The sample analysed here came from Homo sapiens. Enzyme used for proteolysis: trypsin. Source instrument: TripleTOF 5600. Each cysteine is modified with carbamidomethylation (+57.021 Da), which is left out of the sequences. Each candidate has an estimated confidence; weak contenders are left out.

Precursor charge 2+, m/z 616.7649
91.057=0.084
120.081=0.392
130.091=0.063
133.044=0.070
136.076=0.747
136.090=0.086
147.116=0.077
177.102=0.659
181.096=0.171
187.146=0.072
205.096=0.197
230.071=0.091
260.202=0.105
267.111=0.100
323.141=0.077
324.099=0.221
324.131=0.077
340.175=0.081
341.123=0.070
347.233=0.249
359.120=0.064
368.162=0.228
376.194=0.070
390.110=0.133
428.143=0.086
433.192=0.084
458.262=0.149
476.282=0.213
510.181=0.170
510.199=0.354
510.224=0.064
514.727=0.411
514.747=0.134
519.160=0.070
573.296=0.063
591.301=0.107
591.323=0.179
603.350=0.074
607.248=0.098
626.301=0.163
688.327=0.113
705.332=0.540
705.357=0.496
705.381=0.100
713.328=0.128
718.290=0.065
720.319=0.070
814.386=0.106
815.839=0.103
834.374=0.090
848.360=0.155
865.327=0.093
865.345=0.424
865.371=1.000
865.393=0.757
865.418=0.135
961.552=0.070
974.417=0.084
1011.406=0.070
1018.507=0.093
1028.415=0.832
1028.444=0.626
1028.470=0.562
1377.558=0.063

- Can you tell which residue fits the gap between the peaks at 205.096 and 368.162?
  With a residue mass of 163.063, tyrosine (Y) matches the gap of 163.066.

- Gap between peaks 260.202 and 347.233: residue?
  Observed difference: 87.031. Matching residue: serine (S). Residue mass: 87.032.

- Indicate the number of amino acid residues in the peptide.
  Number of residues: 10.

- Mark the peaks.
  - y1, 147.116
- y2, 260.202
- y3, 347.233
- y4, 476.282
- y5, 591.301
- y6, 705.332
- y7, 865.371
- y7^2, 433.192
- y8, 1028.444
- y8^2, 514.727
- b2, 205.096
- b3, 368.162
- y4-H2O, 458.262
- y5-H2O, 573.296
- y6-NH3, 688.327
- y7-NH3, 848.360
- y8-NH3, 1011.406
- b4-H2O, 510.181
- a2, 177.102
- int NDE, 359.120
- int CND, 390.110
- immonium F, 120.081
- immonium C(cam), 133.044
- immonium Y, 136.076

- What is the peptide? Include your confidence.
  GFYCNDESIK
Certainty: high, 99%